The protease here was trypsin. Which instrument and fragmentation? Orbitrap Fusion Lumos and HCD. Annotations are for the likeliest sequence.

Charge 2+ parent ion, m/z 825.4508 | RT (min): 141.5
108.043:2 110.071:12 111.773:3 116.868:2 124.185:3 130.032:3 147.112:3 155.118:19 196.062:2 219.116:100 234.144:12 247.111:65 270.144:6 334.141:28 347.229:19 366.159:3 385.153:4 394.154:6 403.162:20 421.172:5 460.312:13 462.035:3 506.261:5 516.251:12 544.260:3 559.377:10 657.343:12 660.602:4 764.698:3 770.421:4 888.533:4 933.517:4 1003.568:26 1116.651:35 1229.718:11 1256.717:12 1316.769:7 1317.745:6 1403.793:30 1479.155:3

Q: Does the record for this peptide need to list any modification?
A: Yes. Present: oxidation on M1.

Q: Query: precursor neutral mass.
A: Mass (neutral) 1648.887 Da, computed as (m/z − 1.00728) × 2.

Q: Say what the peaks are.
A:
147.112 → y1 +K
234.144 → y2 +S
347.229 → y3 +L
460.312 → y4 +I
559.377 → y5 +V
888.533 → y8 +SLE
1003.568 → y9 +D
1116.651 → y10 +I
1229.718 → y11 +I
1316.769 → y12 +S
1403.793 → y13 +S
247.111 → b2 +M(+15.99)V
334.141 → b3 +S
421.172 → b4 +S
270.144 → b3-CH4SO
403.162 → b4-H2O
516.251 → b5-H2O
219.116 → a2

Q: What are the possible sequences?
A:
1. M(+15.99)VSSIIDSLEVILSK	0.99